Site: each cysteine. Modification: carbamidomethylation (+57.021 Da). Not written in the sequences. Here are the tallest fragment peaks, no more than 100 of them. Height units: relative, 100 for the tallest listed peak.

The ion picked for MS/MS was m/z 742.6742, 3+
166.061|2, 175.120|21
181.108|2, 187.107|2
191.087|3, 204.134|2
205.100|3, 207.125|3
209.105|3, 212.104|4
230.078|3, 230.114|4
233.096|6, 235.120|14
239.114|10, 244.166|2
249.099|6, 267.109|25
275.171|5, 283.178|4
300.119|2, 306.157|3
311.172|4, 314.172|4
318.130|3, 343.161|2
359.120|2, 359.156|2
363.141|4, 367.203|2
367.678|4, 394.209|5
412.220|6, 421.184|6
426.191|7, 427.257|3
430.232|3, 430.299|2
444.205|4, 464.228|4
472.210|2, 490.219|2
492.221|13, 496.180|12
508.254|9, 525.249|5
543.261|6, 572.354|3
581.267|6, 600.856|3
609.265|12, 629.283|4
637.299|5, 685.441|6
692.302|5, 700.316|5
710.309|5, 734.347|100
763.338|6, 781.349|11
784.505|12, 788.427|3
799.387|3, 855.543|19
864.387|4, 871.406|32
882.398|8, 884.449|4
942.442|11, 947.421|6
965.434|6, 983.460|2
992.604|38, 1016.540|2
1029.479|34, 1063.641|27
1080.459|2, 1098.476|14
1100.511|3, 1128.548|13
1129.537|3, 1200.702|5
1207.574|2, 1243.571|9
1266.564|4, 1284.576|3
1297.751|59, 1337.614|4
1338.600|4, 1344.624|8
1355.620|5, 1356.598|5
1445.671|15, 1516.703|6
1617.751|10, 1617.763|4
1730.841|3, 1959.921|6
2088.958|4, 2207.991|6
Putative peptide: HENDITATTDVSAHPEFADR
Confidence: very strong
Modified residues: none
Error: +1.0 ppm
Bond coverage: 16 of 19
From protein: glycerophosphodiester phosphodiesterase (glpQ3, A0ABY3ZBL2)
Residues: 97-116
Protein's organism: Streptomyces rimosus
Peak labels: 175.120 = y1, 181.108 = internal AH-CO, 187.107 = internal VS, 207.125 = internal HP-CO, 209.105 = internal AH, 230.078 = internal ND, 235.120 = internal HP, 239.114 = a2, 249.099 = b2-H2O, 267.109 = b2, 300.119 = internal TTD-H2O, 306.157 = internal AHP, 318.130 = internal TTD, 343.161 = internal NDI, 359.120 = internal END, 363.141 = b3-H2O, 367.678 = y6++, 492.221 = b9++, 496.180 = b4, 508.254 = y4, 581.267 = a5, 609.265 = b5, 637.299 = y5, 692.302 = b6-H2O, 710.309 = b6, 734.347 = y6, 763.338 = b7-H2O, 781.349 = b7, 864.387 = b8-H2O, 871.406 = y7, 882.398 = b8, 942.442 = y8, 965.434 = b9-H2O, 1029.479 = y9, 1080.459 = b10-H2O, 1098.476 = b10, 1128.548 = y10, 1243.571 = y11, 1266.564 = b12-H2O, 1284.576 = b12, 1337.614 = b13-H2O, 1338.600 = b13-NH3, 1344.624 = y12, 1355.620 = b13, 1445.671 = y13, 1516.703 = y14, 1617.751 = y15, 1730.841 = y16, 1959.921 = y18, 2088.958 = y19

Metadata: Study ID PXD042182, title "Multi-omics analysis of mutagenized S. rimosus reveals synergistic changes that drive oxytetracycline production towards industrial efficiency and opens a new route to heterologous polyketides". The sample was obtained from Streptomyces rimosus subsp. rimosus. Experimental condition: material: cells. Digestion of the proteins employed trypsin. MS/MS acquired on Q Exactive HF. Fragment m/z values are singly charged equivalents where a charge could be assigned, and as recorded otherwise.